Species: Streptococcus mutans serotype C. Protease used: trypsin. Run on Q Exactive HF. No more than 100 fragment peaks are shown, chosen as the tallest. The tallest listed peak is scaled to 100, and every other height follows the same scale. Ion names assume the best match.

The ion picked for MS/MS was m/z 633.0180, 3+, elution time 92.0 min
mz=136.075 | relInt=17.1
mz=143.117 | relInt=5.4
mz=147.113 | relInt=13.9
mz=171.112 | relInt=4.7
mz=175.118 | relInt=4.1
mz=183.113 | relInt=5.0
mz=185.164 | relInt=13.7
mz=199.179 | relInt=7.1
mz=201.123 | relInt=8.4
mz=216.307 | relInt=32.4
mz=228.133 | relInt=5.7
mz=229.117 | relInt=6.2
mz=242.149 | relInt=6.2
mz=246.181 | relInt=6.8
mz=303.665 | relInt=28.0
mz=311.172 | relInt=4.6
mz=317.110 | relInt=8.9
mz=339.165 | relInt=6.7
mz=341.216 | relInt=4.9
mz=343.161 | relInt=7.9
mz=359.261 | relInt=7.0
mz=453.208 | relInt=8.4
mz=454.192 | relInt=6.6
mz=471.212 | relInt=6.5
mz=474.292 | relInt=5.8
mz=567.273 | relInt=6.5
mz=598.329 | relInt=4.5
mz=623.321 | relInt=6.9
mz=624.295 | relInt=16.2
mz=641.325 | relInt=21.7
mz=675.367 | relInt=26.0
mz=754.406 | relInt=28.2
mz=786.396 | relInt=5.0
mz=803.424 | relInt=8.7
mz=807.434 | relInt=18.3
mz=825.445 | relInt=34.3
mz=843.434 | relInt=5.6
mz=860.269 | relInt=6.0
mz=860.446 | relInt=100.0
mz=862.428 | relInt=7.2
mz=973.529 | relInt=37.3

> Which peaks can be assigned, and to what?
860.446: y8
973.529: y9
825.445: b8
754.406: b7
675.367: y6
641.325: b6
807.434: b8-H2O
624.295: b6-NH3
147.113: y1
317.110: int. SND
803.424: y7
201.123: int. DI-CO
453.208: b4-H2O
343.161: int. VQD
359.261: y3
623.321: b6-H2O
246.181: y2
339.165: b3-NH3
454.192: b4-NH3
471.212: b4
567.273: b5-NH3
242.149: int. GLA
229.117: int. DI
474.292: y4
228.133: b2
143.117: int. IG-CO
786.396: y7-NH3
341.216: int. GLAV
171.112: int. IG

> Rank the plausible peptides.
QVQDIGLAVIGQSNDLVK (high)

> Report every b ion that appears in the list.
b2, b4, b6, b7 and b8.

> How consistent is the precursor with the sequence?
m/z (calc) = 633.0178; error = +0.3 ppm.

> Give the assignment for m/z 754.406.
The peak at m/z 754.406 is b7: the first 7 residues (QVQDIGL), charge 1+.

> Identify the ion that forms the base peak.
The peak at m/z 860.446 is assigned to y8, which represents the last 8 residues (GQSNDLVK), charge 1+.